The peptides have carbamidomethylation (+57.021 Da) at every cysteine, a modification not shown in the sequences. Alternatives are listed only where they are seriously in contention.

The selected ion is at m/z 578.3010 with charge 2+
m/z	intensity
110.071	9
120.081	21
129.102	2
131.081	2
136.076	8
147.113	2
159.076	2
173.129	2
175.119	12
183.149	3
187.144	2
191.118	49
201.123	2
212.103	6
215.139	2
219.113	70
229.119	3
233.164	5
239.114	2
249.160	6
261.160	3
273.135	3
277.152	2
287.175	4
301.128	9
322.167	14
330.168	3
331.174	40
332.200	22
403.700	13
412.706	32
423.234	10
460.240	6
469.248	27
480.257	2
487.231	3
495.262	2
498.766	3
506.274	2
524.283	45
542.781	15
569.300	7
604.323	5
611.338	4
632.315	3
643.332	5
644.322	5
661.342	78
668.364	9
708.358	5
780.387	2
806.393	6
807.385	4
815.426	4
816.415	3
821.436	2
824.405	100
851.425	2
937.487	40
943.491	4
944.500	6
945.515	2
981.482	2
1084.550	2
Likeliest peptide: AFIYHTTFR (prob. 0.99)
Mods: none | Formula: C56H78N14O13 | Explained intensity: 88% | Cleavages seen: 7 of 8 | Precursor neutral mass: 1154.587 Da
Peak assignments: imm. H at 110.07; imm. F at 120.08; imm. Y at 136.08; y1 at 175.12; a2 at 191.12; b2 at 219.11; internal FI-CO at 233.16; internal HT at 239.11; internal IY-CO at 249.16; internal FI at 261.16; internal YH-CO at 273.14; internal IY at 277.15; internal YH at 301.13; y5-H2O^2 at 322.17; y5^2 at 331.17; b3 at 332.20; y6-H2O^2 at 403.70; y6^2 at 412.71; y3 at 423.23; y7-H2O^2 at 460.24; y7^2 at 469.25; internal HTTF at 487.23; b4 at 495.26; y4-H2O at 506.27; y4 at 524.28; y8^2 at 542.78; precursor-H2O^2 at 569.30; a5 at 604.32; b5 at 632.32; y5-H2O at 643.33; y5 at 661.34; y6-H2O at 806.39; y6-NH3 at 807.39; y6 at 824.41; y7 at 937.49; b8 at 981.48; y8 at 1084.55

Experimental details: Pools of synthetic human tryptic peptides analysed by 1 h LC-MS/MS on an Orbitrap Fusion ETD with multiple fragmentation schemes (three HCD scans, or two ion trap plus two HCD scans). Sample details: run type: standard. Peptide fragmentation: HCD. Origin: chemical peptide synthesis.